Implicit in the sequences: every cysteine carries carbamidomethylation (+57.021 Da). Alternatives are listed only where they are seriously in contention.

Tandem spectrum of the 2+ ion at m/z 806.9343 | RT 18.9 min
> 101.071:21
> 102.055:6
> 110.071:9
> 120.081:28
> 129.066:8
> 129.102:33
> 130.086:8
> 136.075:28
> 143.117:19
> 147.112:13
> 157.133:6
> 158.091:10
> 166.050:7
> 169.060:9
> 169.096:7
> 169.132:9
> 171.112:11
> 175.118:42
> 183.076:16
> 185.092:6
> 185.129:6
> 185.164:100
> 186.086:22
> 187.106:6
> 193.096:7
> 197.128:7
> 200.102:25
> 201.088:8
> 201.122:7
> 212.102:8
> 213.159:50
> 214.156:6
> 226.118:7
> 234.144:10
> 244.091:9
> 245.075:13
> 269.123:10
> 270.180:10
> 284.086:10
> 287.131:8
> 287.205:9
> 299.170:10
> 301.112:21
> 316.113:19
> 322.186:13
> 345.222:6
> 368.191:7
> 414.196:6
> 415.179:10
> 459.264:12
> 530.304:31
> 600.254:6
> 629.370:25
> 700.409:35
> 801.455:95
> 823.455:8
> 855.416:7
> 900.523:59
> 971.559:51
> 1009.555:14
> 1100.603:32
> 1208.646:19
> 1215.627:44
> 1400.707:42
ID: VIGQDEAVTAVANAVR
Confidence in the match: 0.99
Modifications: none; Chemical formula: C68H117N21O24; Theoretical neutral mass: 1611.8580 Da; Error: -2.5 ppm; Backbone bonds with an ion: 13 of 15; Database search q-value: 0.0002; Precursor neutral mass: 1611.854 Da; Residues whose order the peaks leave open: V1-I2, A14-V15
Fragment assignments: 101.071: imm. Q, 102.055: imm. E, 143.117: int(IG-CO), 158.091: y1-NH3, 171.112: int(IG), 175.118: y1, 183.076: int(EA-H2O), 185.164: a2, 186.086: int(GQ), 201.088: int(EA), 201.122: int(VT), 213.159: b2, 244.091: int(QD), 245.075: int(DE), 270.180: b3, 299.170: int(IGQ), 301.112: int(GQD), 316.113: int(DEA), 345.222: y3, 414.196: int(IGQD), 415.179: int(DEAV), 459.264: y4, 530.304: y5, 629.370: y6, 700.409: y7, 801.455: y8, 900.523: y9, 971.559: y10, 1100.603: y11, 1215.627: y12, 1400.707: y14

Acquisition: Digestion: trypsin. The fragmentation method was HCD, and the measurements were made on Q Exactive HF.